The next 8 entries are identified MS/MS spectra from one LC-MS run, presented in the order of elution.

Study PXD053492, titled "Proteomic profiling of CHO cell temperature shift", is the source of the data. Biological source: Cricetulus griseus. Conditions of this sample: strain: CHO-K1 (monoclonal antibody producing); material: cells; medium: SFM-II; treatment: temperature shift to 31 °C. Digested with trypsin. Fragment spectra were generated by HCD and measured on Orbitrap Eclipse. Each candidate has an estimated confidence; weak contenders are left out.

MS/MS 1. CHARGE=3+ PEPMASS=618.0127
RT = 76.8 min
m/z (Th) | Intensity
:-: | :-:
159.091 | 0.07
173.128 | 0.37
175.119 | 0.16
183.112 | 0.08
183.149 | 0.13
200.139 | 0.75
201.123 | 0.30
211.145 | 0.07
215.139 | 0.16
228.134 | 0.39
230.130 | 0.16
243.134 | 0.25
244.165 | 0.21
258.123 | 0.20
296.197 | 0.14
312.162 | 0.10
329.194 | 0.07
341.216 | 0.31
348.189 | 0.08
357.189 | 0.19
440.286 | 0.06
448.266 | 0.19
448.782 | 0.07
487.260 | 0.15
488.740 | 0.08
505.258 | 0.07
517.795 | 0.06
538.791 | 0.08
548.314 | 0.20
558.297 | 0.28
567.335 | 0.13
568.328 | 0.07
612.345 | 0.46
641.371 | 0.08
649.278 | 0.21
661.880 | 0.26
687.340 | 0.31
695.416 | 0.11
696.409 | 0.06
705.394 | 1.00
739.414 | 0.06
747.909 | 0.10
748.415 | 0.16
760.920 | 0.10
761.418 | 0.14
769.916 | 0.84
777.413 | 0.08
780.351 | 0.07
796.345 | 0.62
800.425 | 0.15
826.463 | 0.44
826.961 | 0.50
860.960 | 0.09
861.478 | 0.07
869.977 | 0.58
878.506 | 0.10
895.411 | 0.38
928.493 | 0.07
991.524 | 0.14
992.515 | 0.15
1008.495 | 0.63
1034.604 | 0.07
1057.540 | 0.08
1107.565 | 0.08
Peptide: LSLESVQAEPVRIPASR - very high
What each peak is:
mz,ion
705.394,y13++
769.916,y14++
869.977,y16++
826.961,y15++ 13C
612.345,y11++
826.463,y15++
173.128,a2+
201.123,b2+
661.880,y12++
243.134,internal LE
548.314,y10++
175.119,y1+
215.139,internal LE-CO
296.197,b3-H2O+
183.149,internal IP-CO
183.112,b2-H2O+
211.145,internal IP
Likely co-fragmented peptide: NILVFGEDGSGK (2+, m/z 618.31): b2+ 228.134, b3+ 341.216, y4+ 348.189, b4+ 440.286, y7+ 649.278, y8+ 796.345, y9+ 895.411, y10+ 1008.495

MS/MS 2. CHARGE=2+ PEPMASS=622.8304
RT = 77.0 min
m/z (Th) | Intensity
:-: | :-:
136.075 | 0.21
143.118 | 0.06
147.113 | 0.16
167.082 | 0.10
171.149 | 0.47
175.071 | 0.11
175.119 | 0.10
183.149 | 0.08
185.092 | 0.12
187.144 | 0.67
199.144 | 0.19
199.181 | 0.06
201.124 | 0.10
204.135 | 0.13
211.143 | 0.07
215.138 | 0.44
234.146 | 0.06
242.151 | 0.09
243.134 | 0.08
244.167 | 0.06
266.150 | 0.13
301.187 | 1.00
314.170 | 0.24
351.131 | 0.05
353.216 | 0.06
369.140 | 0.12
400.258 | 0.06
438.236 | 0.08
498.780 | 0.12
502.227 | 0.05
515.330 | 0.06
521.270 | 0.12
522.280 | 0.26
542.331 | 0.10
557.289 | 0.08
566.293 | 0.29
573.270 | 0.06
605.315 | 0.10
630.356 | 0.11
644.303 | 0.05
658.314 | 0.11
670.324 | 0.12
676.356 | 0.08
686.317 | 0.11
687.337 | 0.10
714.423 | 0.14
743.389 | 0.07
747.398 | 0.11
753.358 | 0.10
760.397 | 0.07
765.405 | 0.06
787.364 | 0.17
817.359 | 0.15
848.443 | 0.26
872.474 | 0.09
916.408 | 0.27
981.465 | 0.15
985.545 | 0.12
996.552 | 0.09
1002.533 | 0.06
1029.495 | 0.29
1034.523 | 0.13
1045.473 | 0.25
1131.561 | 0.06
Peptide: IPWTAATSELR - high
What each peak is:
mz,ion
566.293,y10++
848.443,y8+
1034.523,y9+
747.398,y7+
175.119,y1+
605.315,y5+
557.289,y10-H2O++
676.356,y6+
183.149,a2+
211.143,b2+
1131.561,y10+

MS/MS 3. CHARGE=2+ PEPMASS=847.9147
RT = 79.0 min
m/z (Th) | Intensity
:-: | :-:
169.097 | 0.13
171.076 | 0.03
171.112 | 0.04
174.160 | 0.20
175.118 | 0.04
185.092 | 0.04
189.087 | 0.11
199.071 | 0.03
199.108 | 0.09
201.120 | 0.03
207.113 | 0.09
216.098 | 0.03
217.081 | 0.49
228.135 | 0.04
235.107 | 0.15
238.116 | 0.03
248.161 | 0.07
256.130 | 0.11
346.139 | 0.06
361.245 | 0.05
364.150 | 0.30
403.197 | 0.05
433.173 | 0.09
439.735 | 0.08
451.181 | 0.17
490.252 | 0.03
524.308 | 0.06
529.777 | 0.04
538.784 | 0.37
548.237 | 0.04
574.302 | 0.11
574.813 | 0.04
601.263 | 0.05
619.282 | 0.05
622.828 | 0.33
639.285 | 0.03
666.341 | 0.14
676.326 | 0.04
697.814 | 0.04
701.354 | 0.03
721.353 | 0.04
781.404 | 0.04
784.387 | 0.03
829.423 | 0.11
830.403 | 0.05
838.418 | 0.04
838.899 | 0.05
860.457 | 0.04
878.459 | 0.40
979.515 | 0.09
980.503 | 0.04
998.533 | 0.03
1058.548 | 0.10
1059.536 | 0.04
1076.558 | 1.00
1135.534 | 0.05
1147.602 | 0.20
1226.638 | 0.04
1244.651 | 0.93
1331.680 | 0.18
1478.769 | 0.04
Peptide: SEFSPAPTPQEYLTK - very high
What each peak is:
mz,ion
1076.558,y9+
1244.651,y11+
217.081,b2+
878.459,y7+
538.784,y9++
622.828,y11++
364.150,b3+
1147.602,y10+
1331.680,y12+
451.181,b4+
235.107,internal FS
666.341,y12++
169.097,internal PA
574.302,y10++
189.087,a2+
256.130,internal SPA
1058.548,y9-H2O+
979.515,y8+
199.108,internal PT
433.173,b4-H2O+
207.113,internal FS-CO
439.735,y7++
248.161,y2+
346.139,b3-H2O+
524.308,y4+
403.197,internal FSPA
838.899,p-H2O++
601.263,b6-H2O+
361.245,y3+
1059.536,y9-NH3+
185.092,internal SP
171.112,internal PT-CO
529.777,y9-H2O++
781.404,y6+
860.457,y7-H2O+
1226.638,y11-H2O+
1478.769,y13+
548.237,b5+
490.252,y8++
238.116,internal SPA-H2O
199.071,b2-H2O+

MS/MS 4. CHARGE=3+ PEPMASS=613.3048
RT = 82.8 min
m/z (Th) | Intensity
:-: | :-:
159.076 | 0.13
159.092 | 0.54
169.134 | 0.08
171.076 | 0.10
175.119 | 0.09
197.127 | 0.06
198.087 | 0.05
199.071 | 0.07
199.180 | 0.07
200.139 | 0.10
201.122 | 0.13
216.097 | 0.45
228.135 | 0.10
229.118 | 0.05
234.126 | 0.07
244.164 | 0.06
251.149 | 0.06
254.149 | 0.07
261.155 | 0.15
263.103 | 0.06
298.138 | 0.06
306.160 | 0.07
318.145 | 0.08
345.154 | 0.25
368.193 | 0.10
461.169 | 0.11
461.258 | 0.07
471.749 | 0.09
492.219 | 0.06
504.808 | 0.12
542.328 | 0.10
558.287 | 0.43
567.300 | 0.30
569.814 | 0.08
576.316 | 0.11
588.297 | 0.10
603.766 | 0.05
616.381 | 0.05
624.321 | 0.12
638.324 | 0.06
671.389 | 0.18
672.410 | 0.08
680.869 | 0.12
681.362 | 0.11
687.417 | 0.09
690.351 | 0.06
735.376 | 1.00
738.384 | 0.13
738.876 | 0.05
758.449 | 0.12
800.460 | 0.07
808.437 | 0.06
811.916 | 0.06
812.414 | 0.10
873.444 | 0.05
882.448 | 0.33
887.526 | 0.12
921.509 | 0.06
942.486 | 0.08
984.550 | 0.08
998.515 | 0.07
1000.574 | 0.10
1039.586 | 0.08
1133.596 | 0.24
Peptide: TNFDLNPDLHLPAENK - very high
What each peak is:
mz,ion
216.097,b2+
558.287,y5+
567.300,y10++
345.154,b3-H2O+
1133.596,y10+
261.155,y2+
738.384,y13++
680.869,y12++
624.321,y11++
576.316,internal PDLHL
461.169,b4-NH3+
812.414,y14++ 13C
461.258,y8++
199.071,b2-NH3+
921.509,y8+
808.437,y7+
811.916,y14++
298.138,internal PAE
198.087,b2-H2O+

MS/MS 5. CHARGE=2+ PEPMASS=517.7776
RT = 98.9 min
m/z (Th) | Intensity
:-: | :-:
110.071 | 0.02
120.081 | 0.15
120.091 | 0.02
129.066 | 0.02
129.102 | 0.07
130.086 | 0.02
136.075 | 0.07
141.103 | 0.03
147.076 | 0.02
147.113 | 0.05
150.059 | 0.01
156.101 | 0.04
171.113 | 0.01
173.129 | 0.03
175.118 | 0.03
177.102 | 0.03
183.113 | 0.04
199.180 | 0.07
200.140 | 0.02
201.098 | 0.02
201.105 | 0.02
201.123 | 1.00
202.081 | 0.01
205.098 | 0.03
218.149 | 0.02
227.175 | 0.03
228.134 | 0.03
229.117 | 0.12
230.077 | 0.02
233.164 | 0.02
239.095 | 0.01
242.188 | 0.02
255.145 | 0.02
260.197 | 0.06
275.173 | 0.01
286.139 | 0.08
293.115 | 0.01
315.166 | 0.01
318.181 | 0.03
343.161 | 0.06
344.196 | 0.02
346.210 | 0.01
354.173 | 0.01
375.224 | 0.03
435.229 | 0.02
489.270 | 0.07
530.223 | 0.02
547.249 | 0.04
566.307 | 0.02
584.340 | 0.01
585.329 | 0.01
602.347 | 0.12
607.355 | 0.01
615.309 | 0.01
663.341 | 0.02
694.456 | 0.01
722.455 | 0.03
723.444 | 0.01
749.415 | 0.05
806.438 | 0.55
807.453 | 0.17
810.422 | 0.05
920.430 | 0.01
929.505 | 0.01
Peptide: DIGFLNDLK - very high
What each peak is:
mz,ion
201.123,a2+
806.438,y7+
120.081,imm. F
229.117,b2+
602.347,y5+
286.139,b3+
129.102,y1-H2O+
489.270,y4+
260.197,y2+
343.161,internal LND
147.113,y1+
749.415,y6+
177.102,internal GF-CO
375.224,y3+
205.098,internal GF
228.134,internal LN
318.181,internal IGF
130.086,y1-NH3+
200.140,internal LN-CO
230.077,internal ND
242.188,y2-H2O+
171.113,internal IG
584.340,y5-H2O+
202.081,internal ND-CO
585.329,y5-NH3+

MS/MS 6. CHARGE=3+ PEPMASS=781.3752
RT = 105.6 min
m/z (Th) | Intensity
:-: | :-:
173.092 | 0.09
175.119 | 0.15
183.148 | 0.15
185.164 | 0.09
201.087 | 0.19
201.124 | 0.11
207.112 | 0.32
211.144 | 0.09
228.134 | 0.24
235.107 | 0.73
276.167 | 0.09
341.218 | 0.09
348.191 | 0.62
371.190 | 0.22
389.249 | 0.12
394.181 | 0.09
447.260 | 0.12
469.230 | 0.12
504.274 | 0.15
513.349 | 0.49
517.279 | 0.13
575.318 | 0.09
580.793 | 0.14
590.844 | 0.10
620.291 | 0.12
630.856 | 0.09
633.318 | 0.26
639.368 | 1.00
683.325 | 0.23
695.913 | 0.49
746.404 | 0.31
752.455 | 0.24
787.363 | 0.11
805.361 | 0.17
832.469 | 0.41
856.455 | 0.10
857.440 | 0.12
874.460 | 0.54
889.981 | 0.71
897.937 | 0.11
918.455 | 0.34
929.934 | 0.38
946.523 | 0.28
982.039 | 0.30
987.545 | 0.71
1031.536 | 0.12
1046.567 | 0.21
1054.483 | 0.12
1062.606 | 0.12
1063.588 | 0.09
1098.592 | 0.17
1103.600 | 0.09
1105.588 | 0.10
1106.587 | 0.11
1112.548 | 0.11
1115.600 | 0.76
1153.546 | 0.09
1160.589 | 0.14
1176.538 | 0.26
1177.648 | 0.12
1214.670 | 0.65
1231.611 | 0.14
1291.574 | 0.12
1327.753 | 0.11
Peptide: AELGIPLEEVDPNEM(+15.99)HYLTR - high
What each peak is:
mz,ion
929.934,y15++
1176.538,y9+
371.190,b4+
201.087,b2+
175.119,y1+
389.249,y3+
1291.574,y10+
897.937,y15-CH4SO++
1112.548,y9-CH4SO+
276.167,y2+
173.092,a2+
Likely co-fragmented peptide: AYIVQLQIEDLTR (2+, m/z 781.42): b2+ 235.107, b3+ 348.191, b4+ 447.260, y4+ 504.274, b5+ 575.318, y5+ 633.318, y6+ 746.404, y7+ 874.460, y8+ 987.545, y9+ 1115.600, y10+ 1214.670, y11+ 1327.753

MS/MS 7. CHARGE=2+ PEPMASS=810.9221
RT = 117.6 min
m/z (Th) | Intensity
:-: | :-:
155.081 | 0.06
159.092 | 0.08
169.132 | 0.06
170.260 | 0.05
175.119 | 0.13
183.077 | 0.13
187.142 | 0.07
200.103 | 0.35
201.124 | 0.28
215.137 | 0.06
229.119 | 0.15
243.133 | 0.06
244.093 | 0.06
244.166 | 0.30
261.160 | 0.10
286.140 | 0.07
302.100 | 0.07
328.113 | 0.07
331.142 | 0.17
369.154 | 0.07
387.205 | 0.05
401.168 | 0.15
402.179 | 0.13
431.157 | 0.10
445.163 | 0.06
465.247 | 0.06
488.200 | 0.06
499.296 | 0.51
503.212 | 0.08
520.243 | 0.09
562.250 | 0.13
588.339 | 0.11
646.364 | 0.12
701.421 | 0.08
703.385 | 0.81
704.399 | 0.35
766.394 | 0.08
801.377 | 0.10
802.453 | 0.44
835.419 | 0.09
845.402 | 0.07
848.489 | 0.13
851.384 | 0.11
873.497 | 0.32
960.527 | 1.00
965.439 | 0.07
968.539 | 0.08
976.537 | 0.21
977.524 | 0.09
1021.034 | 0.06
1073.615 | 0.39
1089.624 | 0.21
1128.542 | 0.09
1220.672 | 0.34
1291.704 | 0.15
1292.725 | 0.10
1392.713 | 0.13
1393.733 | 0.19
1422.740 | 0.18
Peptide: VEGDFLSAVGFPLNR - very high
What each peak is:
mz,ion
960.527,y9+
703.385,y6+
499.296,y4+
802.453,y7+
1073.615,y10+
1220.672,y11+
873.497,y8+
201.124,a2+
229.119,b2+
401.168,b4+
1392.713,y13+
175.119,y1+
646.364,y5+
261.160,internal FL
801.377,b8-H2O+
286.140,b3+
302.100,internal EGD

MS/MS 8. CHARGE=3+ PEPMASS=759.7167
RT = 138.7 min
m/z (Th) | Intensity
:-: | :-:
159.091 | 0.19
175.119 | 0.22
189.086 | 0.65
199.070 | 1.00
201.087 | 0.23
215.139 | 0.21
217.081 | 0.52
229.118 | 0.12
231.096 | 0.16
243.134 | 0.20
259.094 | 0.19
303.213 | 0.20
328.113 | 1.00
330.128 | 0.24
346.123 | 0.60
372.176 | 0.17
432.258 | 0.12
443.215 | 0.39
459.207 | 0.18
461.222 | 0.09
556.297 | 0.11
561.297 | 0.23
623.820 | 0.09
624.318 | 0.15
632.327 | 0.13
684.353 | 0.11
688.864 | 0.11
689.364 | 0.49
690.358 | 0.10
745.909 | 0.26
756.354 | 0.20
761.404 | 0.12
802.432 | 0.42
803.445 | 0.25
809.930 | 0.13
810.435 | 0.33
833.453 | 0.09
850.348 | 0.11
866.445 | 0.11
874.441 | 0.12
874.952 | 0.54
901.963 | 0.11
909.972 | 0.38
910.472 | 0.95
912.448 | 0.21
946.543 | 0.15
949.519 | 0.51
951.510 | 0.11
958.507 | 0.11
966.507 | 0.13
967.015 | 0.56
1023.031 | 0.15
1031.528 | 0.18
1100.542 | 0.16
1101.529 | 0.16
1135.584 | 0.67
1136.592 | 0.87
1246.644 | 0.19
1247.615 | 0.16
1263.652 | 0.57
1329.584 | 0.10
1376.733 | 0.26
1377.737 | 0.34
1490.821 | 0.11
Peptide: DTELAEELLQWFLQEEKR - very high
What each peak is:
mz,ion
199.070,b2-H2O+
328.113,b3-H2O+
1136.592,y8+ 13C
1135.584,y8+
189.086,a2+
346.123,b3+
1263.652,y9+
217.081,b2+
949.519,y7+
689.364,y5+
802.432,y6+
443.215,internal ELAE
909.972,y14++
1377.737,y10+ 13C
1376.733,y10+
330.128,internal AEE
201.087,internal AE
561.297,y4+
175.119,y1+
215.139,internal EL-CO
303.213,y2+
243.134,internal EL
159.091,imm. W
259.094,internal EE
459.207,b4+
372.176,internal EEL
231.096,internal TE
809.930,y12++
966.507,y15++
632.327,y9++
432.258,y3+
874.441,y13++
688.864,y10++
623.820,y9-NH3++